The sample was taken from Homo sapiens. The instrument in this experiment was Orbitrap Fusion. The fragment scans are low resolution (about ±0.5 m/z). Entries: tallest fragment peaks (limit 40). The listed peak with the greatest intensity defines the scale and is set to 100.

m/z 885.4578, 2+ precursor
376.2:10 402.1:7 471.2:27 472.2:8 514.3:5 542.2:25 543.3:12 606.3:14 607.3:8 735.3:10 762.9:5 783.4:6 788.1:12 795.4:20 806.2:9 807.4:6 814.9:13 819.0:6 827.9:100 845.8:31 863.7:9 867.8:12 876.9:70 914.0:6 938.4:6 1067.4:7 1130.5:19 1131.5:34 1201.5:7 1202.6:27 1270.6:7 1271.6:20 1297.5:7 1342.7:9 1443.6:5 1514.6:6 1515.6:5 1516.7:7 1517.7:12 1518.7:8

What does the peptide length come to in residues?
It contains 12 residues.

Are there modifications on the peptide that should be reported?
Yes. Reportable: a TMT 6/10/11-plex tag on the N-terminus, phosphorylation on S3 and a TMT 6/10/11-plex tag on K12.

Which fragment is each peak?
b3-H3PO4 at 471.2, b4-H3PO4 at 542.2, y8 at 1130.5, y3 at 606.3, b4-H3PO4 isotope at 543.3, y1 at 376.2, y4 at 735.3, y5 at 806.2, b3-H3PO4 isotope at 472.2, y9 at 1201.5, y10-H3PO4 at 1270.6, b2 at 402.1, y5 isotope at 807.4

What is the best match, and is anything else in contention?
(tmt)-TAS(ph)APNLAETEK(tmt), probability 95%

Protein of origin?
Liprin-beta-1 (PPFIBP1, Q86W92), residues 538 to 549.